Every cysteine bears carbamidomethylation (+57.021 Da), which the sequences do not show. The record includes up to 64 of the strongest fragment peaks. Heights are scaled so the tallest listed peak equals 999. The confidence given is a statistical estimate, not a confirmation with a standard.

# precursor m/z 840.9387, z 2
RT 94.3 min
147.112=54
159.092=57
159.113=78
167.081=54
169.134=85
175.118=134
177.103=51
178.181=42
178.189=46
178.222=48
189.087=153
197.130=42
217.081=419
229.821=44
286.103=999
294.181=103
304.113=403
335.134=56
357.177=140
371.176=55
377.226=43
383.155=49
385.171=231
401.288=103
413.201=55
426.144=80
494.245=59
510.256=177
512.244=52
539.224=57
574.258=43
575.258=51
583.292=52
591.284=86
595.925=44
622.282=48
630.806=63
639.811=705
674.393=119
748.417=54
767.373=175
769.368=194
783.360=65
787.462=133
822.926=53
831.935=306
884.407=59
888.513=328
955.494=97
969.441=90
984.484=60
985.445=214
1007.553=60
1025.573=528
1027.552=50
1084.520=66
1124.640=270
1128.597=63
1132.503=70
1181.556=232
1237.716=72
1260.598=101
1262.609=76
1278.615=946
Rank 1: EGPCLVHTITGDLLR, probability 99%
PTMs: only the fixed ones
Explained intensity: 24%
Cleavages seen: 9 of 14
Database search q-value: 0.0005
Neutral mass: 1679.863 Da
Order not fixed by the main ion series: E1-C4, T10-G11
Fragment annotation: y1 = 175.118, y3 = 401.288, y6 = 674.393, y7 = 787.462, y8 = 888.513, y9 = 1025.573, y10 = 1124.640, y11 = 1237.716, b11²⁺ = 583.292, y9-H2O = 1007.553, b4-H2O = 426.144, b5-H2O = 539.224, parent-H2O²⁺ = 831.935, int. PCL = 371.176

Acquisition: Sample from Homo sapiens. Experimental condition: material: retinal pigment epithelium, organelle-enriched fraction; clinical group: no AMD (Minnesota Grading System stage 1). Cleavage enzyme: trypsin. Instrument of acquisition: Orbitrap Fusion Lumos.